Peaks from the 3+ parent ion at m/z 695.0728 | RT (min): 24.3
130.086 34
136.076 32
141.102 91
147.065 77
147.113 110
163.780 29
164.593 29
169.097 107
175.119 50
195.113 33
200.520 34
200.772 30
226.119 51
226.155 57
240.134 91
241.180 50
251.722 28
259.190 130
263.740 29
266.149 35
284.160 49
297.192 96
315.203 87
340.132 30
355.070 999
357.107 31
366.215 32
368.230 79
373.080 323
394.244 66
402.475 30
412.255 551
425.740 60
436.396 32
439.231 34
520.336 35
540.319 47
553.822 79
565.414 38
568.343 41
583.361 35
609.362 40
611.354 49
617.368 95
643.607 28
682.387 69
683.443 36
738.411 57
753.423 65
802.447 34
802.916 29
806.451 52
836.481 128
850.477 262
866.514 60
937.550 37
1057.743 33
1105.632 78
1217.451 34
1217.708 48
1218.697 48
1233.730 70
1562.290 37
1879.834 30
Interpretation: KPAGPSISKPAAKPAAAGAPPAK
Conf.: 98%
Chemical formula: C94H159N27O26
Bonds covered: 13 of 22
Source protein: Myosin light chain 6B (MYL6B, P14649)
Location: 11-33
Species: Homo sapiens
Residues whose order the peaks leave open: K1-P2, G4-S8, P10-A12, G18-A19, P21-A22
Peak annotations:
130.086,y1-17
147.113,y1
169.097,b4-17^2
195.113,internal PP
226.119,internal PAG
226.155,b2
240.134,internal PAA
266.149,internal APP
297.192,b3
315.203,y3
368.230,internal KPAA
394.244,y4-18
412.255,y4
425.740,y10^2
439.231,internal PAAAGA
540.319,y6
609.362,y14^2
611.354,y7
617.368,b13^2
682.387,y8
738.411,b8
753.423,y9
836.481,b19^2
850.477,y10
866.514,b9
1105.632,b12
1217.708,y14
1233.730,b13

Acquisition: Sampled organism(s): Homo sapiens. The sample: clinical group: histologically normal; time: fetal; material: ovary; extract: SDS-PAGE gel protein fractionation; method: gel fractionation, LTQ Orbitrap Velos; fraction: 20. The sample was digested using trypsin. Precursor fragmentation: HCD.